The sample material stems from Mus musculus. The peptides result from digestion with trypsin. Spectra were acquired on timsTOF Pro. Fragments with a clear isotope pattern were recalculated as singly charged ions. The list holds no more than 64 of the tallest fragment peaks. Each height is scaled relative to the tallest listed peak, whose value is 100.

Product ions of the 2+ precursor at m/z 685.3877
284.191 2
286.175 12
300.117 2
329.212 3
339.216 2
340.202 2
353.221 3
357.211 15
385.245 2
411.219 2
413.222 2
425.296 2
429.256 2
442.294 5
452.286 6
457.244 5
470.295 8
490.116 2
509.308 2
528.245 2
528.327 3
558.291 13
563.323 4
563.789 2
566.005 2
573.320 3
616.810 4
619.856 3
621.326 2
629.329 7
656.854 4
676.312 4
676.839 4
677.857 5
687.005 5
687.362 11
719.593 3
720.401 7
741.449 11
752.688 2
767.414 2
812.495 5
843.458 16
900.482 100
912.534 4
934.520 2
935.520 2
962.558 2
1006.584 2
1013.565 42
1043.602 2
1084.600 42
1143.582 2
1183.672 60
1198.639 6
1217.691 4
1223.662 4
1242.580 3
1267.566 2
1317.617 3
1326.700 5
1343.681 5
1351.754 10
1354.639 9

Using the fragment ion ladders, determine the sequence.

The precursor appears at m/z 685.3877 with charge 2+; its neutral mass is 1368.761 Da.

The y series is read from the C-terminus and starts from water plus a proton (19.018):
y 457.244: +438.226 = an unassigned stretch
y 558.291: +101.047 = T
y 629.329: +71.038 = A
y 843.458: +214.129 = a gap consistent with L/I + T
y 900.482: +57.024 = G
y 1013.565: +113.083 = L/I
y 1084.600: +71.035 = A
y 1183.672: +99.072 = V
Interval from the last y ion to the full peptide (MH+): 186.10 = a gap consistent with W, or S + V

Series: b; read from: N-terminus; start: a proton (1.007):
b 286.175: +285.168 = a gap consistent with V + W
b 357.211: +71.036 = A
b 470.295: +113.084 = L/I
b 741.449: +271.154 = an unassigned stretch
b 812.495: +71.046 = A
b 1223.662: +411.167 = an unassigned stretch
Last b -> MH+ - H2O (whole peptide): 128.10 = K

b 1223.662 plus y 457.244 differs from the neutral mass plus two protons by 310.13 = a gap consistent with F + Y

Combined: [186.10]VALG[214.129]AT[310.13]K. These steps give only the mass of each gap. L is written for L/I.

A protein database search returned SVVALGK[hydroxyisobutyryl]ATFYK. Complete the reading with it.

SV accounts for the 186.10 gap (calc. 186.100).
K[hydroxyisobutyryl] accounts for the 214.129 gap (calc. 214.132).
FY accounts for the 310.13 gap (calc. 310.132).
Its calculated mass is 1368.765 Da, and the precursor gives 1368.761.

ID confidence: fairly high, 90%
What each peak is:
y7 900.482
y10 1183.672
y8 1013.565
y9 1084.600
y6 843.458
b4 357.211
y4 558.291
b3 286.175
b7 741.449
b5 470.295
y5 629.329
b5-H2O 452.286
y3 457.244
b8 812.495
b11 1223.662
int. LGK[hydroxyisobutyryl] 385.245
b6-H2O 509.308